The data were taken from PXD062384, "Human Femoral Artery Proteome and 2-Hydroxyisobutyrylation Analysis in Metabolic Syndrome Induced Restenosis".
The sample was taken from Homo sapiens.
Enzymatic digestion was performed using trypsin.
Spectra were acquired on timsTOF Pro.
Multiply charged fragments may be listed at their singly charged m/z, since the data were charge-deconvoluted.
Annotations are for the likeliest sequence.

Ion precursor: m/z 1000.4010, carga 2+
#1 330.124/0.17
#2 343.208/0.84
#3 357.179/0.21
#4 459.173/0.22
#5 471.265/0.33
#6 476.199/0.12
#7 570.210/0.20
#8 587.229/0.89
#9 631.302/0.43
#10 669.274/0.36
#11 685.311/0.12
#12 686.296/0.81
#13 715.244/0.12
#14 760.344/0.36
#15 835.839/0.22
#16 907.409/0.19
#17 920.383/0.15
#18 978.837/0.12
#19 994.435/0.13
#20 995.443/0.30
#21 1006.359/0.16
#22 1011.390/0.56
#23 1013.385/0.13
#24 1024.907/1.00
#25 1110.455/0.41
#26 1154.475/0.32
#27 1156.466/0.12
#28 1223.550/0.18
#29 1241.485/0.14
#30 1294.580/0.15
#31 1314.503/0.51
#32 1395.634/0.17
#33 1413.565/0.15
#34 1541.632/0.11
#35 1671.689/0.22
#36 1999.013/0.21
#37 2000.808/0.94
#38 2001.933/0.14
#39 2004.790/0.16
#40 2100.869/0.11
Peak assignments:
m/z 343.208: y3
m/z 471.265: y4
m/z 631.302: y5
m/z 760.344: y6
m/z 907.409: y7
m/z 994.435: y8
m/z 1154.475: y9
m/z 1314.503: y10
m/z 1413.565: y11
m/z 1541.632: y12
m/z 835.839: y13++
m/z 330.124: b3
m/z 459.173: b4
m/z 587.229: b5
m/z 686.296: b6
m/z 1006.359: b8
m/z 570.210: b5-NH3
m/z 669.274: b6-NH3
m/z 357.179: VEQ internal
Best candidate: N(deam)N(deam)VEQVC(cam)C(cam)SFEC(cam)QPAR
ID confidence: 98%
Formula: C79H122N24O31S3
Monoisotopic mass: 1998.7870 Da
Error: +0.2 ppm
Matched intensity: 54%
Protein match: Collagen alpha-1(VI) chain (COL6A1, P12109)
Organism: Homo sapiens
Stretches of unproven order: N1-V3, P14-R16